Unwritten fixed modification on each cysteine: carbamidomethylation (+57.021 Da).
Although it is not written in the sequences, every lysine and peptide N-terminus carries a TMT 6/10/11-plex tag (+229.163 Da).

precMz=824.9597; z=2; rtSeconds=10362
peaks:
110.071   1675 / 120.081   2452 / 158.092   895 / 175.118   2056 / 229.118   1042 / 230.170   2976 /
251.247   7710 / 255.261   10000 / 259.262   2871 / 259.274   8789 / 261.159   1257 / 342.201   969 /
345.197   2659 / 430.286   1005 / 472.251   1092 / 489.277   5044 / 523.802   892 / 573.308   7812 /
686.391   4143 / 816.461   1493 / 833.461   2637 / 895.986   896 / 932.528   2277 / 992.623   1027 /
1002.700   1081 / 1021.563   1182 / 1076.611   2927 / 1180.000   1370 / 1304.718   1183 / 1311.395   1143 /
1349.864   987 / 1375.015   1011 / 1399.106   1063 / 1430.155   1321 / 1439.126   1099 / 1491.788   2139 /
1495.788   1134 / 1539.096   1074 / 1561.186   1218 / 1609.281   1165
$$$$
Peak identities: 120.08 -> imm. F | 158.09 -> y1-NH3 | 175.12 -> y1 | 230.17 -> cleaved tag | 342.20 -> internal-LDL | 345.20 -> b1 | 430.29 -> a2 | 472.25 -> y4-NH3 | 489.28 -> y4 | 573.31 -> b3 | 686.39 -> b4 | 816.46 -> y7 | 833.46 -> b5 | 932.53 -> b6 | 1076.61 -> y9 | 1304.72 -> y11
Suggested sequence: DLDLFVLDNSIR (confident)
Formula: C71[13C]4H122N17[15N]O23
Precursor error: +0.8 ppm

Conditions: Organism of origin: Mytilus galloprovincialis. Experimental condition: run type: fraction series; material: hemocytes; tmt mix: 5 control and 5 Vibrio splendidus infected pools; fraction: high pH fraction 5. Digestion enzyme: trypsin. The mass spectrometer was LTQ Orbitrap Elite.